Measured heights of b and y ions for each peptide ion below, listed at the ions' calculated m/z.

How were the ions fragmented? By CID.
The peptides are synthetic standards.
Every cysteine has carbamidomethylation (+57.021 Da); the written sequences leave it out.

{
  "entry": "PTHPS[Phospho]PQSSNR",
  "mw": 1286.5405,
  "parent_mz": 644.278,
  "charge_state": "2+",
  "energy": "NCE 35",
  "masses": [336.167, 376.194, 428.171, 433.219, 463.226, 476.698, 545.227, 595.751, 600.218, 688.337, 825.329, 855.336, 952.388],
  "heights": [8, 4, 2, 2, 2, 6, 19, 100, 4, 17, 1, 11, 25],
  "label": ["b3", "y3", "y7^2", "b4", "y4", "y8^2", "y9^2", "y10^2", "b5", "y6", "b7", "y7", "y8"]
}

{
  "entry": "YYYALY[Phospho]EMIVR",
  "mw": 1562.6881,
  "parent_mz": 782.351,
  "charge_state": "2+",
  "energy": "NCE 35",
  "masses": [274.187, 327.134, 387.271, 445.696, 490.197, 502.238, 518.312, 537.756, 561.234, 619.288, 647.354, 674.318, 700.820, 890.384, 917.348, 1003.468, 1046.391, 1074.505, 1177.431, 1237.569, 1290.515, 1389.584, 1400.632],
  "heights": [13, 26, 16, 6, 26, 10, 13, 13, 13, 33, 100, 36, 15, 59, 13, 47, 11, 65, 19, 28, 30, 19, 1],
  "label": ["y2", "b2", "y3", "y6^2", "b3", "y7^2", "y4", "y8^2", "b4", "y9^2", "y5", "b5", "y10^2", "y6", "b6", "y7", "b7", "y8", "b8", "y9", "b9", "b10", "y10"]
}

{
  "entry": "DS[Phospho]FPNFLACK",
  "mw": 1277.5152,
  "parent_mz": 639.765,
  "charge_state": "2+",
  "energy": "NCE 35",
  "masses": [283.033, 307.143, 378.181, 425.218, 430.101, 491.265, 498.752, 527.154, 582.251, 752.376, 788.265, 849.429, 996.497, 1132.417],
  "heights": [3, 12, 22, 16, 9, 20, 9, 3, 19, 4, 3, 100, 5, 3],
  "label": ["b2", "y2", "y3", "y7^2", "b3", "y4", "y8^2", "b4", "y9^2", "y6", "b6", "y7", "y8", "b9"]
}

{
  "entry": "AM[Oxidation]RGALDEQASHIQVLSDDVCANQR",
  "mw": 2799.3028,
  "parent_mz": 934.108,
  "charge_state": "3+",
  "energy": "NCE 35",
  "masses": [417.220, 488.258, 489.209, 494.729, 532.725, 573.764, 589.267, 616.324, 642.294, 648.288, 698.836, 702.830, 731.350, 747.357, 759.372, 762.865, 812.399, 827.902, 860.393, 862.384, 868.941, 871.418, 906.937, 912.457, 969.971, 977.411, 988.452, 1027.484, 1035.487, 1059.489, 1064.443, 1077.018, 1093.001, 1146.521, 1149.543, 1157.034, 1177.527, 1185.061, 1192.552, 1213.572, 1249.574, 1276.595, 1283.580, 1313.603, 1396.664, 1404.654, 1517.738],
  "heights": [2, 3, 1, 1, 1, 1, 2, 2, 13, 10, 18, 2, 26, 12, 3, 19, 41, 6, 9, 17, 42, 8, 27, 100, 11, 12, 2, 17, 14, 5, 38, 8, 2, 10, 2, 3, 34, 2, 5, 2, 6, 14, 3, 4, 2, 18, 6],
  "label": ["y3", "y4", "y8^2", "b9^2", "y9^2", "b11^2", "y10^2", "b6", "b12^2", "y5", "b13^2", "y12^2", "b7", "y6", "y13^2", "b14^2", "b15^2", "y14^2", "b8", "y7", "b16^2", "y15^2", "y16^2", "b17^2", "b18^2", "y8", "b9", "b19^2", "y18^2", "b10", "y9", "b20^2", "y19^2", "b11", "y20^2", "b21^2", "y10", "y21^2", "b22^2", "y22^2", "b23^2", "y11", "b12", "b24^2", "b13", "y12", "y13"]
}

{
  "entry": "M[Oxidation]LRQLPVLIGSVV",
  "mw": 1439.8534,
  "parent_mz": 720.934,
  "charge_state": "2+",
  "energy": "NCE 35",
  "masses": [361.208, 474.292, 484.292, 540.834, 569.344, 587.376, 590.874, 612.860, 658.370, 662.394, 783.497, 854.492, 967.576, 1080.660, 1137.681, 1224.713],
  "heights": [14, 14, 18, 100, 73, 23, 9, 59, 27, 59, 23, 27, 36, 68, 5, 5],
  "label": ["y4", "y5", "b8^2", "b9^2", "b10^2", "y6", "y11^2", "b11^2", "b5", "b12^2", "y8", "b7", "b8", "b9", "b10", "b11"]
}

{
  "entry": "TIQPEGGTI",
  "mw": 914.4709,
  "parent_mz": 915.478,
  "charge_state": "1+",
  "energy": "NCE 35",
  "masses": [343.198, 569.293, 573.288, 626.314, 683.336, 701.346, 784.384],
  "heights": [2, 3, 100, 7, 23, 41, 27],
  "label": ["b3", "b5", "y6", "b6", "b7", "y7", "b8"]
}

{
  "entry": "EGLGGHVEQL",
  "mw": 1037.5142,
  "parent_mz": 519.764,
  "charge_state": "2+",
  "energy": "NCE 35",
  "masses": [187.071, 260.160, 300.155, 341.680, 357.177, 370.190, 389.203, 390.188, 414.198, 426.732, 454.217, 455.243, 488.271, 551.257, 625.330, 650.326, 682.352, 739.373, 779.368, 852.457, 907.427, 909.479],
  "heights": [5, 17, 5, 2, 5, 5, 29, 8, 6, 12, 100, 29, 21, 11, 2, 8, 5, 17, 23, 3, 18, 5],
  "label": ["b2", "y2", "b3", "y6^2", "b4", "y7^2", "y3", "b8^2", "b5", "y8^2", "b9^2", "y9^2", "y4", "b6", "y5", "b7", "y6", "y7", "b8", "y8", "b9", "y9"]
}

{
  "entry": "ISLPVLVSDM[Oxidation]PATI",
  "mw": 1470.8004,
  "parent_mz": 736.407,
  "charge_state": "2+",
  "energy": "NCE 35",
  "masses": [314.207, 401.239, 510.329, 548.275, 623.413, 663.302, 722.481, 750.334, 809.513, 849.402, 962.486, 1071.575, 1158.608, 1239.665],
  "heights": [1, 14, 5, 4, 9, 4, 81, 100, 1, 7, 8, 4, 4, 2],
  "label": ["b3", "y4", "b5", "y5", "b6", "y6", "b7", "y7", "b8", "y8", "y9", "b10", "y11", "b12"]
}

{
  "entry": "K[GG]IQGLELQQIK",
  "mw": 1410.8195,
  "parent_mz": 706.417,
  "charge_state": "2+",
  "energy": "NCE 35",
  "masses": [260.197, 356.229, 388.255, 448.764, 484.288, 512.793, 516.314, 528.806, 541.309, 576.822, 585.348, 629.398, 633.364, 654.393, 758.441, 783.436, 871.525, 896.520, 928.546, 1024.579, 1056.605, 1152.637, 1169.689, 1265.721],
  "heights": [4, 34, 8, 3, 43, 2, 14, 2, 7, 6, 2, 30, 6, 31, 50, 17, 15, 14, 100, 13, 94, 13, 7, 18],
  "label": ["y2", "b2", "y3", "b7^2", "b3", "b8^2", "y4", "y9^2", "b4", "b9^2", "y10^2", "y5", "b10^2", "b5", "y6", "b6", "y7", "b7", "y8", "b8", "y9", "b9", "y10", "b10"]
}

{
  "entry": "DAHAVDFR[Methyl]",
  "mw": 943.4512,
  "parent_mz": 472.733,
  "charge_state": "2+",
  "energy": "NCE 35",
  "masses": [189.135, 324.130, 336.203, 378.669, 379.701, 395.167, 415.219, 451.230, 494.236, 550.298, 609.263, 621.336, 756.331, 758.394],
  "heights": [11, 13, 100, 2, 54, 11, 12, 10, 7, 11, 68, 22, 1, 1],
  "label": ["y1", "b3", "y2", "b7^2", "y6^2", "b4", "y7^2", "y3", "b5", "y4", "b6", "y5", "b7", "y6"]
}

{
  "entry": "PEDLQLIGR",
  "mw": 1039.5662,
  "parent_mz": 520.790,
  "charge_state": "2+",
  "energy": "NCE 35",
  "masses": [175.119, 227.103, 232.140, 293.687, 342.130, 345.224, 350.229, 407.743, 455.214, 458.309, 472.264, 583.272, 586.367, 696.356, 699.451, 809.440, 814.478, 866.462],
  "heights": [9, 27, 89, 2, 14, 100, 2, 36, 10, 93, 9, 42, 5, 66, 3, 91, 13, 11],
  "label": ["y1", "b2", "y2", "y5^2", "b3", "y3", "y6^2", "y7^2", "b4", "y4", "y8^2", "b5", "y5", "b6", "y6", "b7", "y7", "b8"]
}

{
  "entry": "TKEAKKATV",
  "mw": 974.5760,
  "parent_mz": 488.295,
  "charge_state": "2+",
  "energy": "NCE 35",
  "masses": [209.637, 219.134, 230.150, 290.171, 309.203, 343.713, 359.193, 373.724, 379.232, 418.266, 430.230, 437.771, 546.361, 558.325, 617.398, 686.420, 746.441, 757.457, 858.504],
  "heights": [2, 5, 32, 3, 2, 2, 25, 6, 6, 16, 63, 17, 15, 8, 44, 7, 100, 9, 4],
  "label": ["y4^2", "y2", "b2", "y3", "y6^2", "b6^2", "b3", "y7^2", "b7^2", "y4", "b4", "y8^2", "y5", "b5", "y6", "b6", "y7", "b7", "b8"]
}